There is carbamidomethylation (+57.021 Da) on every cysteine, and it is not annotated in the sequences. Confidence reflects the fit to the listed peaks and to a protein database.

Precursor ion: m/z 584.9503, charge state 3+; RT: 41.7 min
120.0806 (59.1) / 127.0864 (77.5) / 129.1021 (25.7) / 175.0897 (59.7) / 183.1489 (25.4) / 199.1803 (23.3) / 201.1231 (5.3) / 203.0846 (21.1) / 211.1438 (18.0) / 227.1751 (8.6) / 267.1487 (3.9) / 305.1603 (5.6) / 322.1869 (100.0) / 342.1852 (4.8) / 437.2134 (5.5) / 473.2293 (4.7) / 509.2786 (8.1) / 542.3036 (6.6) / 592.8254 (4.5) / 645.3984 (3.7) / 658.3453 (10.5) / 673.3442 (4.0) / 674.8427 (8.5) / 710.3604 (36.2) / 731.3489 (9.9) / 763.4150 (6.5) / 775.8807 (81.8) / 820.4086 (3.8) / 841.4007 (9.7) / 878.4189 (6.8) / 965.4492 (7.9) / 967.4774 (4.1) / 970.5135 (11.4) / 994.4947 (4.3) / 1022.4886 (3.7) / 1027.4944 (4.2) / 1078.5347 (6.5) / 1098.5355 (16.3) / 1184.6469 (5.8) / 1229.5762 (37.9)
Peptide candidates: {"AMMANRLSFFFDFR": 0.99}
Mods: none | Chemical formula: C81H117N21O19S2 | Calculated mass: 1751.8276 Da | Mass error: +0.8 ppm | Intensity explained: 59% | Bond coverage: 10 of 13 | From protein: Fatty acid synthase (FASN, P49327) | Neutral mass: 1751.829 Da | Stretches of unproven order: N5-R6, F13-R14
Peak labels: 120.08 -> imm(F); 175.09 -> a2; 201.12 -> int. LS; 203.08 -> b2; 305.16 -> y2-NH3; 322.19 -> y2; 342.19 -> int. ANR; 437.21 -> y3; 473.23 -> int. MANR; 674.84 -> y10++; 710.36 -> y11++; 731.35 -> y5; 775.88 -> y12++; 841.40 -> y13++; 878.42 -> y6; 965.45 -> y7; 994.49 -> a9; 1022.49 -> b9; 1078.53 -> y8

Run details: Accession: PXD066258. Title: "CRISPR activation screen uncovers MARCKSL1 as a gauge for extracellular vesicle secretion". Sample organism: Homo sapiens. The proteins underwent trypsin digestion. Method used for fragmentation: HCD.